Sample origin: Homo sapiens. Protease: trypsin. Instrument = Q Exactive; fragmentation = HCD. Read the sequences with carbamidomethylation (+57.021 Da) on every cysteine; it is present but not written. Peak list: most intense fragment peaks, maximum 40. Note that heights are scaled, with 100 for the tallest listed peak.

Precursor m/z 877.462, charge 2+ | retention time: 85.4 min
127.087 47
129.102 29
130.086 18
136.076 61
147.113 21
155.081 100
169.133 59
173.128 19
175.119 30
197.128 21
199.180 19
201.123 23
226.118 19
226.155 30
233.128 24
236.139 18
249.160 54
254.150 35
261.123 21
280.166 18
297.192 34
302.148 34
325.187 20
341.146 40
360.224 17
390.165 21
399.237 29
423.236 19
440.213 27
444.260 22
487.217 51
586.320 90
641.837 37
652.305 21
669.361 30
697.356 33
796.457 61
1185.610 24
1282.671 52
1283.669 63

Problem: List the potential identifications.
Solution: GPVFAPPYEPLPENVK
Certainty: firm

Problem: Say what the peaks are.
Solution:
- 127.087: a_2
- 129.102: y_1-H2O
- 130.086: y_1-NH3
- 136.076: Y immonium
- 147.113: y_1
- 155.081: b_2
- 169.133: internal PV-CO
- 197.128: internal PV
- 226.155: a_3
- 233.128: internal PY-CO
- 236.139: b_3-H2O
- 254.150: b_3
- 261.123: internal PY
- 341.146: internal PEN
- 360.224: y_3
- 390.165: internal PYE
- 440.213: internal PENV
- 487.217: internal PPYE
- 586.320: y_5
- 641.837: y_11^2
- 697.356: internal PPYEPL
- 796.457: y_7
- 1185.610: y_10
- 1282.671: y_11
- 1283.669: y_11+i

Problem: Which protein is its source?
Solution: DNA topoisomerase 1 (TOP1, P11387), residues 224 to 239.

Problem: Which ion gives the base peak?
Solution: It is b_2 at m/z 155.081: the first 2 residues (GP), charge 1+.

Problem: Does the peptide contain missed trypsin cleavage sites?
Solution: None.

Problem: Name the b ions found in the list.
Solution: b2 and b3.